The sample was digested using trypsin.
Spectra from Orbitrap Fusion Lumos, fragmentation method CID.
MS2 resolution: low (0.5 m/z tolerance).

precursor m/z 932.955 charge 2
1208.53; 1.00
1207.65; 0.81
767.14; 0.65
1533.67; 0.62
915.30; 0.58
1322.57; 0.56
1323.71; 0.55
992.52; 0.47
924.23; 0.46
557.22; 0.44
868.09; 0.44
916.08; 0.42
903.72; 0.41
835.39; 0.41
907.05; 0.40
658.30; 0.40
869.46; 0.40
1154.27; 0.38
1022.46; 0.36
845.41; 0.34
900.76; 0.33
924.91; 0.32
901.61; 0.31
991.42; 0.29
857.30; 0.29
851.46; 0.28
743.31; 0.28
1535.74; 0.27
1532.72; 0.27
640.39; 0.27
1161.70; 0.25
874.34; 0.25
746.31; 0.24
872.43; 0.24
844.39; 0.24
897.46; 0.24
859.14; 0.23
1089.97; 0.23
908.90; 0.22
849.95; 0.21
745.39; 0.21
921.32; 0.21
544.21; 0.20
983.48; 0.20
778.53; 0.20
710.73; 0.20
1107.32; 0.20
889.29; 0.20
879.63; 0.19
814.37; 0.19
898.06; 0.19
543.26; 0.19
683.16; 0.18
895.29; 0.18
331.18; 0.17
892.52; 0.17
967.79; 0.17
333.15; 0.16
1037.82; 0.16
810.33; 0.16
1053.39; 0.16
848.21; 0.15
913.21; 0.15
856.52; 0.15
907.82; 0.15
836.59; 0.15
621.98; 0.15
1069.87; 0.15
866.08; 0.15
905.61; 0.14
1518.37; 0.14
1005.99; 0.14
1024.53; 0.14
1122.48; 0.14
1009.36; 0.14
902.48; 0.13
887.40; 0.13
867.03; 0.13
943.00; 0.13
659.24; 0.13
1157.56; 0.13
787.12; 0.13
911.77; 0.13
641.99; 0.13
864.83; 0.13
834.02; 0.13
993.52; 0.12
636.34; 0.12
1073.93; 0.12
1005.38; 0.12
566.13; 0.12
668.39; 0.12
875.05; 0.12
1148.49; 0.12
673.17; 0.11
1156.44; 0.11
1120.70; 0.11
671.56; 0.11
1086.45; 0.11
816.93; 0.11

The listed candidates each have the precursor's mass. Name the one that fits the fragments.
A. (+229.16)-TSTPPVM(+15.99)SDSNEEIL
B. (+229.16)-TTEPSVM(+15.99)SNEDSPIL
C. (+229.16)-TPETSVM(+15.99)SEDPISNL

Option C. In terms of matched b and y ions, the counts are 3 for A, 11 for B and 14 for C.

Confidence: very strong
What each peak is: 333.15 is y3; 543.26 is y5; 874.34 is y8; 1207.65 is y11; 331.18 is b1; 557.22 is b3; 745.39 is b5; 844.39 is b6; 991.42 is b7; 1322.57 is b10; 1532.72 is b12; 640.39 is b4-H2O or y6-H2O; 658.30 is y6 or b4; 924.23 is prec-H2O²⁺; 924.91 is prec-NH3²⁺; 1323.71 is b10 iso1